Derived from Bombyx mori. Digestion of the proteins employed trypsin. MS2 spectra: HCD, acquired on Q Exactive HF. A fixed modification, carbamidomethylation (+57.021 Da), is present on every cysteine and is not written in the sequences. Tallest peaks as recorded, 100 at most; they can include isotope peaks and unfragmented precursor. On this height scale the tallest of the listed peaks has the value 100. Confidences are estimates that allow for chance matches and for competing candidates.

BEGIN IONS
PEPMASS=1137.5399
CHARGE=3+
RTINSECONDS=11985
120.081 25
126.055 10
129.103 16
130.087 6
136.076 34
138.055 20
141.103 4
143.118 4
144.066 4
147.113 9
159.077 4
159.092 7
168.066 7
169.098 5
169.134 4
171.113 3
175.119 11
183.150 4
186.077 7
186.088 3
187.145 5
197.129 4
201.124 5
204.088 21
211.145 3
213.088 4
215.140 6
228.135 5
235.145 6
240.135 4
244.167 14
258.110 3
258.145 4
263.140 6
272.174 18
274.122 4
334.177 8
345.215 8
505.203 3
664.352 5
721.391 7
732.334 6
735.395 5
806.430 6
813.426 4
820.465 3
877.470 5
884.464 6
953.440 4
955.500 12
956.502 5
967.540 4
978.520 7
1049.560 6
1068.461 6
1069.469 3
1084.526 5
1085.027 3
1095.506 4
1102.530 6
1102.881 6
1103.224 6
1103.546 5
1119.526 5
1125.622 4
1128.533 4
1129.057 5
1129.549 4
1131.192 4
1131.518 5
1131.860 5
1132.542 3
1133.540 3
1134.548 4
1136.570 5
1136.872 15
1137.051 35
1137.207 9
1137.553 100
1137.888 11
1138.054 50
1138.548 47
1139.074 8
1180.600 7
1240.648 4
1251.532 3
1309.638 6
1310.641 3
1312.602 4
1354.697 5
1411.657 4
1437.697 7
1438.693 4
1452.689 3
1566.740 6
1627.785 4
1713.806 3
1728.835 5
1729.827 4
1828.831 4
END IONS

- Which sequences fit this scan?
  TLSSCLQYDPFVGTITGSENCLFVNVYTPK
Reliability: highly likely, 90%

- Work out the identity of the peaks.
  y(1) 147.113 | y(2) 244.167 | y(3) 345.215 | y(6) 721.391 | y(7) 820.465 | y(8) 967.540 | y(10) 1240.648 | y(11) 1354.697 | y(14) 1627.785 | y(15) 1728.835 | b(2) 215.140 | b(8) 953.440 | b(9) 1068.461 | b(11) 1312.602 | b(12) 1411.657 | y(1)-H2O 129.103 | y(1)-NH3 130.087 | b(2)-H2O 197.129 | a(2) 187.145 | precursor+++ 1137.553 | int. VGT-H2O 240.135 | int. VGT 258.145 | imm. F 120.081 | imm. Y 136.076 | b(9) iso1 1069.469 | precursor+++ iso1 1137.888 | y(15) iso1 1729.827

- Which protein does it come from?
  Carboxylic ester hydrolase (Bmcce-7, E1CGA6), residues 80 to 109.

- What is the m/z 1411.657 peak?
  m/z 1411.657 corresponds to b(12), i.e. the first 12 residues (TLSSCLQYDPFV), charge 1+.